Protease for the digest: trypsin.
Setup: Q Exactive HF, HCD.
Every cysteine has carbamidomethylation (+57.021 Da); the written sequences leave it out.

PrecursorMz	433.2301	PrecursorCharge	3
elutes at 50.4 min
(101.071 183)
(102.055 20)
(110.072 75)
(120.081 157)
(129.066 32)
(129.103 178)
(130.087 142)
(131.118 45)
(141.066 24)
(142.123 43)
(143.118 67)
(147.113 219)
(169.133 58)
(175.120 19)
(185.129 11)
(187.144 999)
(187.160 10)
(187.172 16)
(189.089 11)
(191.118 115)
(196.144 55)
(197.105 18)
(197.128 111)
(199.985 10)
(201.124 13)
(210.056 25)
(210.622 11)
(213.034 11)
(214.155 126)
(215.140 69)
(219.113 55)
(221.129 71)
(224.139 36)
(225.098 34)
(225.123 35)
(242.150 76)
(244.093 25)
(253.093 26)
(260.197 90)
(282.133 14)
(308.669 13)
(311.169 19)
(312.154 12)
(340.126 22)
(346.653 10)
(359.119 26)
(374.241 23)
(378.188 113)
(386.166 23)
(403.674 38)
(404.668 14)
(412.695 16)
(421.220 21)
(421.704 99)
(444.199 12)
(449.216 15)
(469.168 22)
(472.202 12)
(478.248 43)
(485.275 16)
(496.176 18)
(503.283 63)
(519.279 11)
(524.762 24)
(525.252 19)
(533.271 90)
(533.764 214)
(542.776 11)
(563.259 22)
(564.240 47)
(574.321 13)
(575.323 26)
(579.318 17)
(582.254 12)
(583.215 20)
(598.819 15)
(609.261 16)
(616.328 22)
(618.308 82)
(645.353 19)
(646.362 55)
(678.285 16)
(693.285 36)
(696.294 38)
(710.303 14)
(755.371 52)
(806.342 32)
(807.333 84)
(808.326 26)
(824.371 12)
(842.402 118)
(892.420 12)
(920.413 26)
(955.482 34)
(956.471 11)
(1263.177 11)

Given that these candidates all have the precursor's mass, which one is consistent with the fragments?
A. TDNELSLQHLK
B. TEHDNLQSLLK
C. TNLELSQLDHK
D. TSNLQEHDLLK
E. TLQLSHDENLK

It is E, TLQLSHDENLK. Matched ions (b and y): 3 for A, 5 for B, 2 for C, 5 for D and 13 for E.

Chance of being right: 99%
Matched peaks:
mz,ion
101.071,Q immonium
102.055,E immonium
110.072,H immonium
129.103,y1-H2O
130.087,y1-NH3
147.113,y1
187.144,a2
197.105,int(SH-CO)
197.128,b2-H2O
201.124,int(LS)
214.155,int(LQ-CO)
215.140,b2
225.098,int(SH)
242.150,int(LQ)
244.093,int(EN)
253.093,int(HD)
260.197,y2
340.126,int(SHD)
359.119,int(DEN)
374.241,y3
378.188,y6^2
412.695,y7-H2O^2
421.704,y7^2
469.168,int(SHDE)
472.202,int(DENL)
478.248,y8^2
485.275,y4-H2O
503.283,y4
533.271,y9-H2O^2
533.764,y9-NH3^2
598.819,y10^2
618.308,y5
755.371,y6
842.402,y7
955.482,y8